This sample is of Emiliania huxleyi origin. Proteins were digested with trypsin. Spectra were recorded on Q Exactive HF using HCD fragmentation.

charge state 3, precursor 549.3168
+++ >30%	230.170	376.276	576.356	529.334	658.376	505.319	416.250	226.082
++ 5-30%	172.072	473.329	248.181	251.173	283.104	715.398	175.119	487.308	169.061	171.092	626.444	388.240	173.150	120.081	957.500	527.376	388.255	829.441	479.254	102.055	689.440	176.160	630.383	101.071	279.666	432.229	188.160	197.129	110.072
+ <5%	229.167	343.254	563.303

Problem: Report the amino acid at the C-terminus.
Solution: K = lysine.

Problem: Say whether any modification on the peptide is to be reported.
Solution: Yes. Present: a TMT 6/10/11-plex tag on the N-terminus and a TMT 6/10/11-plex tag on K10.

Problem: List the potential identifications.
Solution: (tmt)-WLEGNQLAEK(tmt) (near certain)

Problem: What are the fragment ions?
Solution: 376.276 is y1 +K(tmt) | 505.319 is y2 +E | 576.356 is y3 +A | 689.440 is y4 +L | 416.250 is b1 +(tmt)-W | 529.334 is b2 +L | 658.376 is b3 +E | 715.398 is b4 +G | 829.441 is b5 +N | 957.500 is b6 +Q | 487.308 is y2-18 | 388.255 is a1 | 630.383 is a3 | 172.072 is internal GN | 101.071 is immonium Q | 102.055 is immonium E | 230.170 is whole tag